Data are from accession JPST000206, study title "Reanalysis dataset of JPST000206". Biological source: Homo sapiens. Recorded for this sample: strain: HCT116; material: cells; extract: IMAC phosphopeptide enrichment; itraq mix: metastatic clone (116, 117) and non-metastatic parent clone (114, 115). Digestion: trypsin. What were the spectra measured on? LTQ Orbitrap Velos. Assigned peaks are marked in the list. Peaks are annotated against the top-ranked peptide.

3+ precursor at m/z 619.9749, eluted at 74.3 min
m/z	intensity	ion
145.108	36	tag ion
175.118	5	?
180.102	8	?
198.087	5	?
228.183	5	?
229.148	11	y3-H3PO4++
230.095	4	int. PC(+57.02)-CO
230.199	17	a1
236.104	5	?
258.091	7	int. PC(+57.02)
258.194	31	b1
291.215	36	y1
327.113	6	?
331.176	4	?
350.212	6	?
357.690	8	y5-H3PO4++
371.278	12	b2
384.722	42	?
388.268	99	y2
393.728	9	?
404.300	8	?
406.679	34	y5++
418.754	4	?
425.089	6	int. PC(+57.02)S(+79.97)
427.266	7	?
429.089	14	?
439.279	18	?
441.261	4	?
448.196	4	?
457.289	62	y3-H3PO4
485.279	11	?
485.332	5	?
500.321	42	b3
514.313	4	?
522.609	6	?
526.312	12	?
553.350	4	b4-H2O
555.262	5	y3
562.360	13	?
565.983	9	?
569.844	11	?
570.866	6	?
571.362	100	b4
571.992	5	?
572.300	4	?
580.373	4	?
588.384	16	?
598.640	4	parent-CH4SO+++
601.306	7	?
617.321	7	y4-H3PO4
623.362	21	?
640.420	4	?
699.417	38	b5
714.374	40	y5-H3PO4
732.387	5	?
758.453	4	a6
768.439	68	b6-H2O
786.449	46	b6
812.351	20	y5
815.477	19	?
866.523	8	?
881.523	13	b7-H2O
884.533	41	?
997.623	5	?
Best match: (+144.10)-LLEAQSLM(+15.99)PC(+57.02)S(+79.97)PK(+144.10) - 99%
PTMs: an iTRAQ 4-plex tag on the N-terminus, oxidation on M8, carbamidomethylation on C10, phosphorylation on S11 and an iTRAQ 4-plex tag on K13; Chemical formula: C71[13C]6H133N18[15N]2O26PS2; Theoretical neutral mass: 1856.9021 Da; Error: +0.4 ppm; Cleavages seen: 10 of 12; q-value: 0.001; Source protein: SCL-interrupting locus protein (STIL, Q15468); Position in protein: 743-755; Protein's organism: Homo sapiens; Observed mass: 1856.903 Da; Order not shown by the fragments: L7-M8, P9-C10